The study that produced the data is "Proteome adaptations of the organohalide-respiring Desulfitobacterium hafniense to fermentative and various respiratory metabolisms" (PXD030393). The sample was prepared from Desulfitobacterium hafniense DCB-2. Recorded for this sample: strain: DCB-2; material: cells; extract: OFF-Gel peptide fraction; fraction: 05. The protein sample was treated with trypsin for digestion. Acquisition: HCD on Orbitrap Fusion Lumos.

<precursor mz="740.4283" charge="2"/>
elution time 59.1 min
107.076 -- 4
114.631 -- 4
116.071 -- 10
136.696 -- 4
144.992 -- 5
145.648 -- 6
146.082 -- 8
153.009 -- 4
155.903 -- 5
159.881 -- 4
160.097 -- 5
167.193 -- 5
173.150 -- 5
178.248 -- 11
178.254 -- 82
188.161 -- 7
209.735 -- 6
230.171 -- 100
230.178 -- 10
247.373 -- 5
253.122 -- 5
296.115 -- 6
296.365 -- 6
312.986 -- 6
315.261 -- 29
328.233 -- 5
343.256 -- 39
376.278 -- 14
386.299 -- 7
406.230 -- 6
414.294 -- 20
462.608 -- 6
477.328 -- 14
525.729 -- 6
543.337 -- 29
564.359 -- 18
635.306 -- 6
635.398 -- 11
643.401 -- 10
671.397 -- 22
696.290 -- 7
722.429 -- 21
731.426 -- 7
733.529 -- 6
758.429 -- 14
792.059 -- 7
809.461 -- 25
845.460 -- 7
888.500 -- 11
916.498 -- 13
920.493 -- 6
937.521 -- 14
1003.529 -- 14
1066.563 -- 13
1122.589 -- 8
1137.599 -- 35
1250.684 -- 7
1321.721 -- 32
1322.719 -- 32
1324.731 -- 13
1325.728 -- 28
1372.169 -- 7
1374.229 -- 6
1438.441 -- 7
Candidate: [TMT6plex]-LAEQSSASTK[TMT6plex]
Confidence: 99%
Precursor mass error: +5.0 ppm; Share of listed intensity explained: 55%; Source protein: Methyl-accepting chemotaxis sensory transducer (Dhaf_4543, B8FWP6); Location: 524-533; Taxon: Desulfitobacterium hafniense; Measured neutral mass: 1478.842 Da
Interpreted peaks:
107.076 -- 4 (?)
114.631 -- 4 (?)
116.071 -- 10 (?)
136.696 -- 4 (?)
144.992 -- 5 (?)
145.648 -- 6 (?)
146.082 -- 8 (?)
153.009 -- 4 (?)
155.903 -- 5 (?)
159.881 -- 4 (?)
160.097 -- 5 (?)
167.193 -- 5 (?)
173.150 -- 5 (?)
178.248 -- 11 (?)
178.254 -- 82 (?)
188.161 -- 7 (?)
209.735 -- 6 (?)
230.171 -- 100 (tag ion)
230.178 -- 10 (?)
247.373 -- 5 (?)
253.122 -- 5 (?)
296.115 -- 6 (?)
296.365 -- 6 (?)
312.986 -- 6 (?)
315.261 -- 29 (a1)
328.233 -- 5 (?)
343.256 -- 39 (b1)
376.278 -- 14 (y1)
386.299 -- 7 (a2)
406.230 -- 6 (?)
414.294 -- 20 (b2)
462.608 -- 6 (?)
477.328 -- 14 (y2)
525.729 -- 6 (?)
543.337 -- 29 (b3)
564.359 -- 18 (y3)
635.306 -- 6 (?)
635.398 -- 11 (y4)
643.401 -- 10 (a4)
671.397 -- 22 (b4)
696.290 -- 7 (?)
722.429 -- 21 (y5)
731.426 -- 7 (prec-H2O²⁺)
733.529 -- 6 (?)
758.429 -- 14 (b5)
792.059 -- 7 (?)
809.461 -- 25 (y6)
845.460 -- 7 (b6)
888.500 -- 11 (a7)
916.498 -- 13 (b7)
920.493 -- 6 (y7-NH3)
937.521 -- 14 (y7)
1003.529 -- 14 (b8)
1066.563 -- 13 (y8)
1122.589 -- 8 (?)
1137.599 -- 35 (y9)
1250.684 -- 7 (?)
1321.721 -- 32 (?)
1322.719 -- 32 (?)
1324.731 -- 13 (?)
1325.728 -- 28 (?)
1372.169 -- 7 (?)
1374.229 -- 6 (?)
1438.441 -- 7 (?)